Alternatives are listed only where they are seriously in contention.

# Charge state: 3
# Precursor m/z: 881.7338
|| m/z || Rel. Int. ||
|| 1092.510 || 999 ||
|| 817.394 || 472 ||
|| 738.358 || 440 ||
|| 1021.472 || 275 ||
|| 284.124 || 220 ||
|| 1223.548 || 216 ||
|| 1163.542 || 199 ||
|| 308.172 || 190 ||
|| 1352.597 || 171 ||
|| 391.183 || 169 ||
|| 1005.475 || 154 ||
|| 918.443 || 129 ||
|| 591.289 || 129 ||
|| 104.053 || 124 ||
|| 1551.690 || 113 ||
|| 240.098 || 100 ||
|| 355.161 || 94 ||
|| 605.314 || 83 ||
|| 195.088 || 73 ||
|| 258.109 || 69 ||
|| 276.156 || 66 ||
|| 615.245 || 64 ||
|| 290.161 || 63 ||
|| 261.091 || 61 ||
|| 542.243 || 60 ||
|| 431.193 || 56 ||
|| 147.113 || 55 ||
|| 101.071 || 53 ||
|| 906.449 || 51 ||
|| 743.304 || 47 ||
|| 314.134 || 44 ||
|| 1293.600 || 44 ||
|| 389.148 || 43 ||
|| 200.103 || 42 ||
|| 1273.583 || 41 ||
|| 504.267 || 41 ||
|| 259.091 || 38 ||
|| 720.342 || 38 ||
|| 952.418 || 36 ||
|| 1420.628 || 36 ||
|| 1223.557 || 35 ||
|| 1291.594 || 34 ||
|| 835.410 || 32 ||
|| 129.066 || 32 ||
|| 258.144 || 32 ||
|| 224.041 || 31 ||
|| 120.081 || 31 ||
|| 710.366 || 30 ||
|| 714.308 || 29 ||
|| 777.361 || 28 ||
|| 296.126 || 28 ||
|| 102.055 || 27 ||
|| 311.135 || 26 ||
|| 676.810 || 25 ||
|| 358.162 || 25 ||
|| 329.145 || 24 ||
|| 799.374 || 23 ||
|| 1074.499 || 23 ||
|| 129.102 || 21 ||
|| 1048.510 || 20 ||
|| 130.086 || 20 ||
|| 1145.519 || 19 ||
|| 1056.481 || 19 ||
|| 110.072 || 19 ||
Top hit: HGLPGEFPADAMEQASSTPDTIDEK, 99%
Formula: C112H171N29O43S; Theoretical neutral mass: 2642.1806 Da; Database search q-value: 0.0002; From protein: Ribonuclease R (rnr, O32231); Residues whose order the peaks leave open: H1-G2, P4-E6
Marked peaks: 101.071 imm. Q, 102.055 imm. E, 104.053 imm. M, 110.072 imm. H, 120.081 imm. F, 129.102 y1-H2O, 130.086 y1-NH3, 147.113 y1, 195.088 b2, 200.103 QA internal, 240.098 EQ-H2O internal, 258.109 EQ internal, 258.144 y2-H2O, 261.091 ME internal, 276.156 y2, 284.124 PGE internal, 290.161 b3-H2O, 296.126 TPD-H2O internal, 308.172 b3, 311.135 EQA-H2O internal, 314.134 TPD internal, 329.145 EQA internal, 355.161 PADA internal, 358.162 IDE internal, 389.148 MEQ internal, 391.183 y3, 431.193 PGEF internal, 504.267 y4, 542.243 PDTID internal, 591.289 b6, 605.314 y5, 615.245 PADAME internal, 710.366 a7, 720.342 y6, 738.358 b7, 817.394 y7, 835.410 b8, 906.449 b9, 918.443 y8, 1005.475 y9, 1021.472 b10, 1074.499 b11-H2O, 1092.510 b11, 1163.542 y11, 1223.548 b12, 1273.583 y12-H2O, 1291.594 y12, 1352.597 b13, 1551.690 b15

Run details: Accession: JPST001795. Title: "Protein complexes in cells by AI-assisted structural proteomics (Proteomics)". Species sampled: Bacillus subtilis subsp. subtilis str. 168. Experimental condition: strain: 168. Peptides were generated by digestion with trypsin. Instrument of acquisition: Q Exactive.